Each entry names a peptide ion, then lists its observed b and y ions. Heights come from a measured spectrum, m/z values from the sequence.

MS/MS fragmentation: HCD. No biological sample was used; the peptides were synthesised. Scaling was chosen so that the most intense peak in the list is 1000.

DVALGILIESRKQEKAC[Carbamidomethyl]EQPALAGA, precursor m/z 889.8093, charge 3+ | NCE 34
> 147.076, 190 (y2)
> 215.103, 940 (b2)
> 218.114, 140 (y3)
> 286.140, 1000 (b3)
> 331.198, 50 (y4)
> 399.224, 80 (b4)
> 456.245, 210 (b5)
> 499.287, 160 (y6)
> 569.329, 80 (b6)
> 627.346, 10 (y7)
> 682.413, 30 (b7)
> 828.928, 30 (y15^2)
> 872.444, 20 (y16^2)
> 956.520, 30 (b17^2)
> 993.507, 20 (y18^2)
> 1021.041, 20 (b18^2)
> 1050.049, 40 (y19^2)
> 1085.070, 80 (b19^2)
> 1106.591, 10 (y20^2)
> 1135.102, 70 (y21^2)
> 1169.115, 50 (b21^2)
> 1191.644, 30 (y22^2)
> 1225.657, 20 (b22^2)
> 1227.163, 30 (y23^2)

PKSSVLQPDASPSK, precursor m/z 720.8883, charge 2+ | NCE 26
> 226.155, 667 (b2)
> 313.187, 200 (b3)
> 331.198, 333 (y3)
> 418.230, 133 (y4)
> 489.267, 333 (y5)
> 499.287, 333 (b5)
> 612.372, 333 (b6)
> 672.362, 333 (y13^2)
> 701.346, 1000 (y7)
> 740.430, 667 (b7)
> 829.405, 267 (y8)
> 942.489, 533 (y9)
> 952.510, 200 (b9)
> 1023.547, 67 (b10)
> 1041.557, 133 (y10)
> 1110.579, 200 (b11)
> 1128.589, 200 (y11)
> 1215.622, 800 (y12)

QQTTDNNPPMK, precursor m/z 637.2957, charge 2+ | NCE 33
> 147.113, 130 (y1)
> 257.124, 140 (b2)
> 278.153, 70 (y2)
> 358.172, 30 (b3)
> 375.206, 290 (y3)
> 472.259, 1000 (y4)
> 586.302, 100 (y5)
> 700.345, 220 (y6)
> 815.372, 320 (y7)
> 899.385, 40 (b8)
> 916.419, 310 (y8)
> 1017.467, 500 (y9)

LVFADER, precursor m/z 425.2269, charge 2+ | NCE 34
> 175.119, 140 (y1)
> 213.160, 170 (b2)
> 304.162, 720 (y2)
> 419.188, 90 (y3)
> 490.226, 200 (y4)
> 637.294, 1000 (y5)
> 736.362, 130 (y6)

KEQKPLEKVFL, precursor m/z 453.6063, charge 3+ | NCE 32
> 132.102, 1000 (y1)
> 258.145, 200 (b2)
> 279.170, 540 (y2)
> 306.179, 140 (b5^2)
> 386.203, 160 (b3)
> 423.260, 320 (y7^2)
> 427.243, 160 (b7^2)
> 487.308, 100 (y8^2)
> 491.290, 240 (b8^2)
> 514.298, 400 (b4)
> 540.824, 460 (b9^2)
> 614.358, 180 (b10^2)
> 615.858, 280 (y10^2)
> 635.376, 420 (y5)
> 748.460, 140 (y6)
> 845.513, 380 (y7)
> 853.478, 260 (b7)

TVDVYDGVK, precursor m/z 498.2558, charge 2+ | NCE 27
> 147.113, 20 (y1)
> 201.123, 250 (b2)
> 303.203, 70 (y3)
> 316.150, 60 (b3)
> 418.230, 20 (y4)
> 581.293, 100 (y5)
> 680.361, 90 (y6)
> 795.388, 1000 (y7)
> 894.457, 30 (y8)

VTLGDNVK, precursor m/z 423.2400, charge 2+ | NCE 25
> 147.113, 20 (y1)
> 201.123, 350 (b2)
> 246.181, 10 (y2)
> 323.182, 60 (y6^2)
> 360.224, 40 (y3)
> 373.706, 50 (y7^2)
> 475.251, 20 (y4)
> 532.273, 440 (y5)
> 645.357, 1000 (y6)
> 746.404, 450 (y7)

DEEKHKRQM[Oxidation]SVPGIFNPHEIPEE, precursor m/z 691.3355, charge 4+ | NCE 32
> 148.060, 770 (y1)
> 245.077, 40 (b2)
> 277.103, 40 (y2)
> 374.156, 340 (y3)
> 462.226, 10 (b11^3)
> 513.584, 20 (b13^3)
> 600.302, 30 (b15^3)
> 638.316, 80 (b16^3)
> 670.667, 30 (b17^3)
> 692.836, 350 (b11^2)
> 716.353, 220 (b18^3)
> 753.341, 60 (y6)
> 754.376, 50 (y19^3)
> 759.367, 1000 (b19^3)
> 767.368, 30 (b6)
> 769.873, 200 (b13^2)
> 797.074, 250 (y20^3)
> 826.415, 230 (b14^2)
> 829.413, 30 (b21^3)
> 872.427, 80 (b22^3)
> 899.949, 120 (b15^2)
> 956.970, 380 (b16^2)
> 1005.497, 110 (b17^2)
> 1138.547, 20 (b19^2)
> 1384.664, 40 (b11)

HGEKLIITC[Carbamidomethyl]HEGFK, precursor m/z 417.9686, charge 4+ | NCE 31
> 147.113, 511 (y1)
> 176.105, 53 (y3^2)
> 195.088, 564 (b2)
> 226.616, 21 (b4^2)
> 283.158, 809 (b5^2)
> 294.181, 128 (y2)
> 309.156, 106 (y5^2)
> 324.130, 532 (b3)
> 339.700, 309 (b6^2)
> 351.203, 394 (y3)
> 389.171, 330 (y6^2)
> 396.242, 53 (b7^2)
> 397.210, 74 (b10^3)
> 406.550, 11 (y10^3)
> 439.695, 925 (y7^2)
> 446.766, 21 (b8^2)
> 449.248, 32 (y11^3)
> 452.225, 851 (b4)
> 459.231, 149 (b12^3)
> 480.245, 415 (y4)
> 496.237, 798 (y8^2)
> 508.254, 160 (b13^3)
> 511.269, 53 (y13^3)
> 526.781, 53 (b9^2)
> 552.779, 202 (y9^2)
> 565.309, 340 (b5)
> 595.311, 85 (b10^2)
> 617.304, 532 (y5)
> 673.368, 21 (y11^2)
> 678.393, 149 (b6)
> 688.343, 96 (b12^2)
> 777.335, 468 (y6)
> 791.477, 21 (b7)
> 878.383, 1000 (y7)
> 991.467, 170 (y8)